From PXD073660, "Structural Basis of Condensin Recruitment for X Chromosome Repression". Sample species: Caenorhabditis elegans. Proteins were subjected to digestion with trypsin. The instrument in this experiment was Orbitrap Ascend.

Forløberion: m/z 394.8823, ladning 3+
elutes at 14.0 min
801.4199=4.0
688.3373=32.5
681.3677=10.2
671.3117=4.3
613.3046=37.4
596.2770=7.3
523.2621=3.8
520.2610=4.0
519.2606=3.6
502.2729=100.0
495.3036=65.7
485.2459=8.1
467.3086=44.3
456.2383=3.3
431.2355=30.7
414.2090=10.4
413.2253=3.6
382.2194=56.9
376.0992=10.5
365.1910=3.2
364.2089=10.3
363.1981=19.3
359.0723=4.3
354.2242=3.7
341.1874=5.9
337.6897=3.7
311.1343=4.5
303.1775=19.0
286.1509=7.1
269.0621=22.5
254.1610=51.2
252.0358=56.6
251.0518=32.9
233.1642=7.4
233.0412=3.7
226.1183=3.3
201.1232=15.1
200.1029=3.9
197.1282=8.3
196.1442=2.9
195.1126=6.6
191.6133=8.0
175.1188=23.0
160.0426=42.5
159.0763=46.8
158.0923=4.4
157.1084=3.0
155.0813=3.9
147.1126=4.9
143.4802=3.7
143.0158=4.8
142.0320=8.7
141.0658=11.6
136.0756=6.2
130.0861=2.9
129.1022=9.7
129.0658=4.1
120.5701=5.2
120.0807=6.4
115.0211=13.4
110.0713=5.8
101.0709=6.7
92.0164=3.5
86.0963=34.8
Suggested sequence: RPQIE(cam)AQQR
Chance of being right: 0.90
PTMs: carbamidomethylation on E5; Precursor mass error: -1.2 ppm; Share of listed intensity explained: 56%; Backbone bonds with an ion: 7 of 8; Source protein: Mitotic chromosome and X-chromosome-associated protein mix-1 (mix-1, Q09591); Taxon: Caenorhabditis elegans; Measured neutral mass: 1181.625 Da
Annotated peaks: 86.0963 -> imm L/I, 101.0709 -> imm Q, 157.1084 -> y1-H2O, 158.0923 -> y1-NH3, 175.1188 -> y1, 191.6133 -> b3 2+, 200.1029 -> int AQ, 226.1183 -> int PQ, 254.1610 -> b2, 286.1509 -> y2-NH3, 303.1775 -> y2, 341.1874 -> b5 2+, 354.2242 -> a3, 364.2089 -> b3-H2O, 365.1910 -> b3-NH3, 382.2194 -> b3, 413.2253 -> y3-H2O, 414.2090 -> y3-NH3, 431.2355 -> y3, 456.2383 -> y7-H2O 2+, 467.3086 -> a4, 485.2459 -> y4-NH3, 495.3036 -> b4, 502.2729 -> y4, 671.3117 -> y5-NH3, 681.3677 -> b5, 688.3373 -> y5, 801.4199 -> y6